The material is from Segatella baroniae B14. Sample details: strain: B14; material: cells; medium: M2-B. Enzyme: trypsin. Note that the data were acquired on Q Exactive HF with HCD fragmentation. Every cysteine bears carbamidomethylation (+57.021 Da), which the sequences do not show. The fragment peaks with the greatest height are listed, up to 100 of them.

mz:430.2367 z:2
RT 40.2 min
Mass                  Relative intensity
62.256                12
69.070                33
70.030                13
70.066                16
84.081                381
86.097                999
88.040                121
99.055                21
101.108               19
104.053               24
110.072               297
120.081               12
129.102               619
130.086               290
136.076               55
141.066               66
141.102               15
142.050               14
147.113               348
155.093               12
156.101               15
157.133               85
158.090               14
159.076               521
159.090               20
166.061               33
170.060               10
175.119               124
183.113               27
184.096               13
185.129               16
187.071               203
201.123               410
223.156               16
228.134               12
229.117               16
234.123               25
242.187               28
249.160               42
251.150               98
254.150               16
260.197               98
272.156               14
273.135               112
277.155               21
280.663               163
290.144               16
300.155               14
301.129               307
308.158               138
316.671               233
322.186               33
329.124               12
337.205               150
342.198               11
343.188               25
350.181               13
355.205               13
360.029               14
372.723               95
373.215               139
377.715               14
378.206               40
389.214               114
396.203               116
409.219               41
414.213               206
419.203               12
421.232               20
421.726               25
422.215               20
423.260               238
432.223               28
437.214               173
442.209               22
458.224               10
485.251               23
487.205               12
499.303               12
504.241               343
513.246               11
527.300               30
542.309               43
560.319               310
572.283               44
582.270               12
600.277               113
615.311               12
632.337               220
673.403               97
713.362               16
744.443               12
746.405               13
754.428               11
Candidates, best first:
  DAIHYLK	99%
PTMs: none | Calculated mass: 858.4600 Da | Precursor error: -1.3 ppm | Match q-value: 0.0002 | Protein match: Putative tetratricopeptide repeat domain protein (PBR_1916, D8DZ11) | Measured neutral mass: 858.459 Da
Ion assignments: 84.081 (K-NH3 immonium) | 86.097 (L/I immonium) | 88.040 (a1) | 101.108 (K immonium) | 110.072 (H immonium) | 129.102 (y1-H2O) | 130.086 (y1-NH3) | 136.076 (Y immonium) | 147.113 (y1) | 157.133 (internal-AI-CO) | 159.076 (a2) | 185.129 (internal-AI) | 187.071 (b2) | 223.156 (internal-IH-CO) | 242.187 (y2-H2O) | 249.160 (internal-YL-CO) | 251.150 (internal-IH) | 260.197 (y2) | 273.135 (internal-HY-CO) | 277.155 (internal-YL) | 280.663 (y4 2+) | 300.155 (b3) | 301.129 (internal-HY) | 322.186 (internal-AIH) | 337.205 (y5 2+) | 372.723 (y6 2+) | 409.219 (a4) | 414.213 (internal-IHY) | 419.203 (b4-H2O) | 421.232 (p-H2O 2+) | 421.726 (p-NH3 2+) | 423.260 (y3) | 437.214 (b4) | 485.251 (internal-AIHY) | 527.300 (internal-IHYL) | 542.309 (y4-H2O) | 560.319 (y4) | 572.283 (a5) | 582.270 (b5-H2O) | 600.277 (b5) | 673.403 (y5) | 713.362 (b6) | 744.443 (y6)